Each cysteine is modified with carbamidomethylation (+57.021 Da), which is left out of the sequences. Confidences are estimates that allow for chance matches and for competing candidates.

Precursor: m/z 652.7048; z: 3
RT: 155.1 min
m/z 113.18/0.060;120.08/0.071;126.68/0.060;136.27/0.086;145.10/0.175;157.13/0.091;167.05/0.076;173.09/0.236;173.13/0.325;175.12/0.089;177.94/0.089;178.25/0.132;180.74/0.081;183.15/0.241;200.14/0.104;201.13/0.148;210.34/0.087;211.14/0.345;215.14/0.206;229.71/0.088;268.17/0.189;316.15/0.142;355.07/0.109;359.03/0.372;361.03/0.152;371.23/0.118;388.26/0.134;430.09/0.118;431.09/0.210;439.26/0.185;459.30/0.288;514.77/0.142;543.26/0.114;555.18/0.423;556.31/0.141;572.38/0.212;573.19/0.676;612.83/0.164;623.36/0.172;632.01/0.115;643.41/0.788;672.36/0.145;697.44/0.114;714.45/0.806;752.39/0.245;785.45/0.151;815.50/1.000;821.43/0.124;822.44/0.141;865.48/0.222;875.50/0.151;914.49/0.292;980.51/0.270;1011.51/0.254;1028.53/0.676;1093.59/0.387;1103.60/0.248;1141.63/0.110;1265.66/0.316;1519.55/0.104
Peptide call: ATLEKEIENITAAIAQLK
Probability correct: 99%
Alternatives: n/a
Intensity explained: 45% | Bonds covered: 11 of 17 | Source protein: Valine--tRNA ligase (glp-4, Q9U1Q4) | Neutral mass: 1955.093 Da
What each peak is: 815.50 -> y8; 714.45 -> y7; 643.41 -> y6; 1028.53 -> b9; 914.49 -> b8; 459.30 -> y4; 1011.51 -> b9-NH3; 173.09 -> b2; 572.38 -> y5; 215.14 -> int TL; 268.17 -> b3-H2O; 145.10 -> a2; 612.83 -> b11-H2O++; 785.45 -> b7; 672.36 -> b6; 514.77 -> b9++; 388.26 -> y3; 371.23 -> y3-NH3; 1141.63 -> b10

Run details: The sample was obtained from Caenorhabditis elegans. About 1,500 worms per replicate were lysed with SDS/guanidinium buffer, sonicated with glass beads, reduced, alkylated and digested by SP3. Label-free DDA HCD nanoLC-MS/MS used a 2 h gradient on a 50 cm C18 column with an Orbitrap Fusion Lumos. The sample: material: whole body; genotype: wild type; treatment: Escherichia coli OP50 (control); time: 12 h post L4 (young adult); medium: peptone-free medium plates. Digest: trypsin. These are HCD spectra acquired on Orbitrap Fusion Lumos.